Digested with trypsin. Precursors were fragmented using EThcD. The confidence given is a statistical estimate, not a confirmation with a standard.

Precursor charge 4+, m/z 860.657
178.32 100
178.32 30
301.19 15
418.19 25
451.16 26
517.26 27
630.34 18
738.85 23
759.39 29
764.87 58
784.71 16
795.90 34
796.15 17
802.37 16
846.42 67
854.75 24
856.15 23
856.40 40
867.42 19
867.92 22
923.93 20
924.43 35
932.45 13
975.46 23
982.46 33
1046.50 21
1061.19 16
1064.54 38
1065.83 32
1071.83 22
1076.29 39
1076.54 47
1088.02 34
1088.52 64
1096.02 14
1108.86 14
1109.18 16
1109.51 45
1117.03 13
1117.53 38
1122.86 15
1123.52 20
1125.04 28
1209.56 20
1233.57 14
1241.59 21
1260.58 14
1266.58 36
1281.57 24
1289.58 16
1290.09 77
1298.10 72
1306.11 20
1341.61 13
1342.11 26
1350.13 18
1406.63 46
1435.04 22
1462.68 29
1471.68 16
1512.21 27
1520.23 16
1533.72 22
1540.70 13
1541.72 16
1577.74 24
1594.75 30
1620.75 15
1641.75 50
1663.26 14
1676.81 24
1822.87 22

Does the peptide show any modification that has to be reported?
Yes, the peptide bears carbamidomethylation on C18.

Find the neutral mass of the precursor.
In daltons, 3438.599, from (m/z − 1.00728) × 4.

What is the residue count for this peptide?
Residue count: 31.

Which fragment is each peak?
c4 (418.19); c5 (517.26); c6 (630.34); c7 (759.39); c8 (846.42); parent-18^4+ (856.15); z7 (856.40); y15^2+ (867.42); y15^2+ isotope (867.92); z16^2+ (923.93); z16^2+ isotope (924.43); c9 (975.46); y17^2+ (982.46); z29^3+ (1065.83); z19^2+ (1088.02); z19^2+ isotope (1088.52); y19^2+ (1096.02); c11 (1209.56); z22^2+ (1233.57); y22^2+ (1241.59); c12 (1266.58); z23^2+ (1298.10); y23^2+ (1306.11); z24^2+ (1341.61); z24^2+ isotope (1342.11); z26^2+ (1462.68); z27^2+ (1512.21); y27^2+ (1520.23); c28^2+ (1533.72); b15 (1577.74); c15 (1594.75); c30^2+ (1641.75); c17 (1822.87)

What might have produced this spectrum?
VEDGVLESEFSGNLTEVC(cam)PTGVFTDKTHSER (0.99)

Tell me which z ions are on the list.
z7, z16, z19, z22, z23, z24, z26, z27 and z29.

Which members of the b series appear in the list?
b15.

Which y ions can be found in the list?
y15, y17, y19, y22, y23 and y27.